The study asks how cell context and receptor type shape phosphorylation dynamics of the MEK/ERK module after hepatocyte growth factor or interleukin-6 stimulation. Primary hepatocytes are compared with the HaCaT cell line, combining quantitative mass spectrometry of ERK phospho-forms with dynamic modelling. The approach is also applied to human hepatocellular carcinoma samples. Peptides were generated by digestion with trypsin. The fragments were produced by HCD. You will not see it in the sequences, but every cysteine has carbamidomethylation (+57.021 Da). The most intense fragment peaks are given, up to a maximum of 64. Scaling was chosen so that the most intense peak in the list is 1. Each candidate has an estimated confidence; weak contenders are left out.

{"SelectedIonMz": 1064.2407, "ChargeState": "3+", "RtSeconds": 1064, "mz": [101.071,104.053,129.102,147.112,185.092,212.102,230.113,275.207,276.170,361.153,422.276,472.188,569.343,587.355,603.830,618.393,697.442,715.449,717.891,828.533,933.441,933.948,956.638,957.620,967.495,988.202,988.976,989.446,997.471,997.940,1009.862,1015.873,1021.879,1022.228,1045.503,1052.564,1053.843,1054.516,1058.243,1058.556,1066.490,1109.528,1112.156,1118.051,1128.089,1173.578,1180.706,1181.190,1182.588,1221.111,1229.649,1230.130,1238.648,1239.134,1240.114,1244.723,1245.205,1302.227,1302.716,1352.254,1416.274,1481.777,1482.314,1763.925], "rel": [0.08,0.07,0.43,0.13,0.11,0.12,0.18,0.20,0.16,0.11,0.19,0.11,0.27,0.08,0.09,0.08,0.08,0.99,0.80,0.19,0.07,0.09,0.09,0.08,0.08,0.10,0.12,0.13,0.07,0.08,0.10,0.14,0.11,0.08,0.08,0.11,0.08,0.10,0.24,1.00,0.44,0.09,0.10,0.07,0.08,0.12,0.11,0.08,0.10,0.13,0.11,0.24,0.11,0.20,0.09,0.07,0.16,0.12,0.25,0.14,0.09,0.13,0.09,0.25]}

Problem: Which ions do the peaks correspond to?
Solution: 101.071 = a1; 104.053 = M immonium; 129.102 = y1-H2O; 147.112 = y1; 212.102 = b2-H2O; 230.113 = b2; 275.207 = y2; 276.170 = int. FK; 361.153 = b3; 422.276 = y3; 472.188 = b4-NH3; 569.343 = int. PPVFK; 618.393 = y5; 715.449 = y6; 828.533 = y7; 933.441 = b16 2+; 933.948 = b16 2+ iso1; 997.471 = b17 2+; 1045.503 = b18-NH3 2+; 1058.243 = precursor-H2O 3+; 1058.556 = precursor-NH3 3+; 1109.528 = b19-NH3 2+; 1118.051 = b19 2+; 1173.578 = b20-NH3 2+; 1230.130 = b21-NH3 2+; 1302.227 = y22 2+

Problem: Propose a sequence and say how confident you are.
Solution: QTMQVDEHARPQTTLEQLQKLPPVFKK
Probability correct: 99%

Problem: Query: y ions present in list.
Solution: y1, y2, y3, y5, y6, y7 and y22.

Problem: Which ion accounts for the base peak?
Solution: m/z 1058.556: precursor-NH3 3+, the whole peptide after loss of ammonia.

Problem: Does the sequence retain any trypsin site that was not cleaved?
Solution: Missed cleavage count: 2; located after K20 and K26.